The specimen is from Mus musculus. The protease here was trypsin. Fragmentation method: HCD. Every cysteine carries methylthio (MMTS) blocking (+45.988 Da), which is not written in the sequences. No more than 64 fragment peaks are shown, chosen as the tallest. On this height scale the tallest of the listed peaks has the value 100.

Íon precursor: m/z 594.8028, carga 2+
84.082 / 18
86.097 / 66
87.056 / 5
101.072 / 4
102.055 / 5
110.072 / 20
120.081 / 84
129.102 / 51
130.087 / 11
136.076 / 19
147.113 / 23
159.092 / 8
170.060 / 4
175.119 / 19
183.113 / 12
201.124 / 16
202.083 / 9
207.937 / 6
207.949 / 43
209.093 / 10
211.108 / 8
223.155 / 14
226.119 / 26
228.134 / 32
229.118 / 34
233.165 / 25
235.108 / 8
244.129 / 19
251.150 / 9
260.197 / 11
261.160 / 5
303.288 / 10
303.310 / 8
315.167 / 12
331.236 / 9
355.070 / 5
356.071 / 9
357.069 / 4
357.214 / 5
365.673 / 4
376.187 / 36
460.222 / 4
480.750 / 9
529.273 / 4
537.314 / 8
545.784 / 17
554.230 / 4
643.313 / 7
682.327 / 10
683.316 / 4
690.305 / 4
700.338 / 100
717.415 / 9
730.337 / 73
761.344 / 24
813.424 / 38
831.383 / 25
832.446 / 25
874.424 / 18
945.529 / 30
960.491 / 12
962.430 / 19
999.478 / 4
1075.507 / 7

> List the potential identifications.
LDFIGNSTGHK
Reliability: confident

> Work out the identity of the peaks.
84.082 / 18 K-NH3 immonium
86.097 / 66 L/I immonium
87.056 / 5 N immonium
101.072 / 4 unassigned
102.055 / 5 unassigned
110.072 / 20 H immonium
120.081 / 84 F immonium
129.102 / 51 y_1-H2O
130.087 / 11 y_1-NH3
136.076 / 19 unassigned
147.113 / 23 y_1
159.092 / 8 unassigned
170.060 / 4 unassigned
175.119 / 19 unassigned
183.113 / 12 unassigned
201.124 / 16 a_2
202.083 / 9 internal NS
207.937 / 6 unassigned
207.949 / 43 unassigned
209.093 / 10 unassigned
211.108 / 8 b_2-H2O
223.155 / 14 unassigned
226.119 / 26 unassigned
228.134 / 32 unassigned
229.118 / 34 b_2
233.165 / 25 internal FI-CO
235.108 / 8 unassigned
244.129 / 19 unassigned
251.150 / 9 unassigned
260.197 / 11 unassigned
261.160 / 5 internal FI
303.288 / 10 unassigned
303.310 / 8 unassigned
315.167 / 12 unassigned
331.236 / 9 unassigned
355.070 / 5 unassigned
356.071 / 9 unassigned
357.069 / 4 unassigned
357.214 / 5 unassigned
365.673 / 4 unassigned
376.187 / 36 b_3
460.222 / 4 unassigned
480.750 / 9 y_9^2
529.273 / 4 y_5
537.314 / 8 unassigned
545.784 / 17 unassigned
554.230 / 4 unassigned
643.313 / 7 y_6
682.327 / 10 y_7-H2O
683.316 / 4 y_7-NH3
690.305 / 4 unassigned
700.338 / 100 y_7
717.415 / 9 unassigned
730.337 / 73 b_7-NH3
761.344 / 24 unassigned
813.424 / 38 y_8
831.383 / 25 b_8-NH3
832.446 / 25 unassigned
874.424 / 18 unassigned
945.529 / 30 unassigned
960.491 / 12 y_9
962.430 / 19 unassigned
999.478 / 4 unassigned
1075.507 / 7 y_10
Probable co-eluting peptide: DKLDETGVALK/2 at m/z 594.83, with 244.129 -> b_2 | 260.197 -> y_2 | 331.236 -> y_3 | 357.214 -> b_3 | 717.415 -> y_7 | 832.446 -> y_8 | 945.529 -> y_9